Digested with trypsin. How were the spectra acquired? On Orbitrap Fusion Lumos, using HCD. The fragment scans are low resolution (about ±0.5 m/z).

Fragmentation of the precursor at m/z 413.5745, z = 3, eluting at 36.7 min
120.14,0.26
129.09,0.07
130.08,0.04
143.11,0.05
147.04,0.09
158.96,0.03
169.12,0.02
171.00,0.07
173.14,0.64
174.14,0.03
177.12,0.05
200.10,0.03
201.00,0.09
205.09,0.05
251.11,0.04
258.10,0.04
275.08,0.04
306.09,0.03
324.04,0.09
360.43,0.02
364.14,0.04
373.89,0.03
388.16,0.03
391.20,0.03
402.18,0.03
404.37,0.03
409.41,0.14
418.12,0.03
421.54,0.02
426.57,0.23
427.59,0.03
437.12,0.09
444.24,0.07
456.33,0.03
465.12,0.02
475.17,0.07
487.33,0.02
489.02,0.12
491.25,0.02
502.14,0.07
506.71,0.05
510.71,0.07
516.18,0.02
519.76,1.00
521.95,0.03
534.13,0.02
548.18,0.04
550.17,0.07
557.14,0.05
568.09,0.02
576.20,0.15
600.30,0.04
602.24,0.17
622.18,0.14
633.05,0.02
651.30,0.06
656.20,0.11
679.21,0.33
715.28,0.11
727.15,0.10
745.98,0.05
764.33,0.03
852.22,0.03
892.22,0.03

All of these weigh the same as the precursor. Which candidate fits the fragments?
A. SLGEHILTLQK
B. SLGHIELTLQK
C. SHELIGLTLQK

A, which is SLGEHILTLQK.

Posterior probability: 0.99
Ion assignments: y9 2+ = 519.76, a2 = 173.14, y7 2+ or b8 2+ = 426.57, y5 = 602.24, y10 2+ = 576.20, y4 = 489.02, y6 = 715.28, y1 = 147.04, b2 = 201.00, y2 = 275.08, y3 = 388.16, y8 2+ = 491.25